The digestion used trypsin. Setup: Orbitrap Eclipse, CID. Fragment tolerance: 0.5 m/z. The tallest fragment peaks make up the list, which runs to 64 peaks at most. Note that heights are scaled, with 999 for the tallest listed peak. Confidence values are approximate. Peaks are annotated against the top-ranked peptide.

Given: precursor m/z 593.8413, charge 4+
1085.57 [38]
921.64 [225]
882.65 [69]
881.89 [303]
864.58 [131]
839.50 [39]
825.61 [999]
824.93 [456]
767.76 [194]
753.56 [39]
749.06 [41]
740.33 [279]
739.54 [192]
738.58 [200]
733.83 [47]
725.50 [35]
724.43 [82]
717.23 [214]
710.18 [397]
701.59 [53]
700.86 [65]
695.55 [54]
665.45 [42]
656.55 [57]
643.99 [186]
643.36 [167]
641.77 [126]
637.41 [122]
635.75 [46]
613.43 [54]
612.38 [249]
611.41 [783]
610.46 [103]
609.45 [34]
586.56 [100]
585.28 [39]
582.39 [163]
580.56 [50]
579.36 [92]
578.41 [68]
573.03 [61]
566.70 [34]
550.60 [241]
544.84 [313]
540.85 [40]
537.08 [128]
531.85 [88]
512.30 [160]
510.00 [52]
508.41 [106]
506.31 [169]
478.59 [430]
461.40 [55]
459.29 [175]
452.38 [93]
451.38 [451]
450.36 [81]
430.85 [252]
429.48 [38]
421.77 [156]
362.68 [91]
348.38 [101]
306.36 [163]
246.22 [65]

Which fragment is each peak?
451.38,y1+
611.41,y2+
306.36,y2++
362.68,y3++
839.50,y4+
537.08,b4++
586.56,b5++
643.36,b6++
717.23,b7++
824.93,b9++
881.89,b10++
724.43,y3+ or y9++
767.76,b8++ or y10++
452.38,y1+ isotope
612.38,y2+ isotope

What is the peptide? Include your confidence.
(+304.21)-K(+304.21)TSFVNFTDIC(+57.02)K(+304.21)
Probability correct: 0.99
Other contenders: nothing close

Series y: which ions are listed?
y1, y2, y3 and y4.

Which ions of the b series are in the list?
b4, b5, b6, b7, b9 and b10.

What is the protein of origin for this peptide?
Eukaryotic translation initiation factor 2 subunit 2 (EIF2S2, P20042), residues 216 to 227.

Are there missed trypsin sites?
1 found, after K1.